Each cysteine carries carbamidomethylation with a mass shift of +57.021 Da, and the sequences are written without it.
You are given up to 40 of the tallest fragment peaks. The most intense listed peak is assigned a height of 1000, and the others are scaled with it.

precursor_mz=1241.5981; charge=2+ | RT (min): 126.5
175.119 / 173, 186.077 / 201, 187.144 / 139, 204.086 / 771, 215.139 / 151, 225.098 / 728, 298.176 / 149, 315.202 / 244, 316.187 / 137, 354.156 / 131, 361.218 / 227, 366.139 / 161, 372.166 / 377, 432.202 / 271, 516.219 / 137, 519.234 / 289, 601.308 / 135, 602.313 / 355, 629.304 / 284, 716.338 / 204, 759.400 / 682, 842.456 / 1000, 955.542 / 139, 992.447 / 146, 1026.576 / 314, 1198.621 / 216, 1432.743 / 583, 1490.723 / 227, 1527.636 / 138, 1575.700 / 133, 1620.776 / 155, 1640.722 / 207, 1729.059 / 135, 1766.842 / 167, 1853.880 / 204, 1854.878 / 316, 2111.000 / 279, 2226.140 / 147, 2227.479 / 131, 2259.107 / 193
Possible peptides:
#1 SHFSGLSFEYEGDAIPLLSPCR, probability 90%
Modified residues: only the fixed ones | Intensity explained: 58% | Bond coverage: 13 of 21
Peak annotations: y1 (175.119), b2 (225.098), int LSP (298.176), b3-H2O (354.156), b3 (372.166), y3 (432.202), b5 (516.219), y4 (519.234), a6 (601.308), b6 (629.304), b7 (716.338), y7 (842.456), y8 (955.542), b9 (992.447), y9 (1026.576), y11 (1198.621), y13 (1490.723), b14 (1527.636), b15 (1640.722), y15 (1766.842), y16 (1853.880), y16 M+1 (1854.878), y19 (2111.000)

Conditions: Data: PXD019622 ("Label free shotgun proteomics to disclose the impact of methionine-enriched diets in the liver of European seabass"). The sample analysed here came from Dicentrarchus labrax. The protein sample was treated with trypsin for digestion. What were the spectra measured on? Q Exactive.